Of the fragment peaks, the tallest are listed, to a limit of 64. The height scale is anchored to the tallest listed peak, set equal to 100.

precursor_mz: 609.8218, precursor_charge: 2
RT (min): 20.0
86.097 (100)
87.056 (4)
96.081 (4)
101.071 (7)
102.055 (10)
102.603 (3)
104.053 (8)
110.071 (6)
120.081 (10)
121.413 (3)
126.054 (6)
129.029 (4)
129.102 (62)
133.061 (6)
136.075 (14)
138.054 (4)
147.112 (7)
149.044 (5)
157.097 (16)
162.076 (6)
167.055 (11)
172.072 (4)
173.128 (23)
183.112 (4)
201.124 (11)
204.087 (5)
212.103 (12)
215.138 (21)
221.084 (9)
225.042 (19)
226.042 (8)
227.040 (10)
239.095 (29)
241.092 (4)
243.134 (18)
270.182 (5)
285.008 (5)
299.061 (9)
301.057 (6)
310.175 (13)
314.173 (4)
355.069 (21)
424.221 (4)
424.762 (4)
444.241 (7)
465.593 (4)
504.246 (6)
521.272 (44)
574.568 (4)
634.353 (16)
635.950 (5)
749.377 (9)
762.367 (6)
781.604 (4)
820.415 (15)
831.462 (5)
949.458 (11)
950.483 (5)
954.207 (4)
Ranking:
#1 GVLEADLPNYK (99%)
PTMs: none
Precursor error: -0.1 ppm
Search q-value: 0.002
Measured neutral mass: 1217.629 Da
Order not shown by the fragments: G1-V2
Assignments:
86.097 (100) imm L/I
87.056 (4) imm N
96.081 (4) ?
101.071 (7) ?
102.055 (10) imm E
102.603 (3) ?
104.053 (8) ?
110.071 (6) ?
120.081 (10) ?
121.413 (3) ?
126.054 (6) ?
129.029 (4) ?
129.102 (62) a2
133.061 (6) ?
136.075 (14) imm Y
138.054 (4) ?
147.112 (7) y1
149.044 (5) ?
157.097 (16) b2
162.076 (6) ?
167.055 (11) ?
172.072 (4) ?
173.128 (23) ?
183.112 (4) ?
201.124 (11) ?
204.087 (5) ?
212.103 (12) int PN
215.138 (21) int LE-CO
221.084 (9) ?
225.042 (19) ?
226.042 (8) ?
227.040 (10) ?
239.095 (29) ?
241.092 (4) ?
243.134 (18) int LE
270.182 (5) b3
285.008 (5) ?
299.061 (9) ?
301.057 (6) ?
310.175 (13) y2
314.173 (4) ?
355.069 (21) ?
424.221 (4) y3
424.762 (4) ?
444.241 (7) ?
465.593 (4) ?
504.246 (6) y4-NH3
521.272 (44) y4
574.568 (4) ?
634.353 (16) y5
635.950 (5) ?
749.377 (9) y6
762.367 (6) ?
781.604 (4) ?
820.415 (15) y7
831.462 (5) ?
949.458 (11) y8
950.483 (5) ?
954.207 (4) ?

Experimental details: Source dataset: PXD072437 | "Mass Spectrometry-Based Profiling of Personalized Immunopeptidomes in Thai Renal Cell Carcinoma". Source species: Homo sapiens. Recorded for this sample: material: kidney tumour tissue; clinical group: renal cell carcinoma; extract: HLA class I immunopeptides (W6/32 immunoprecipitation); fraction: 3. Enzyme: none (no digestion step). Instrument of acquisition: Q Exactive HF.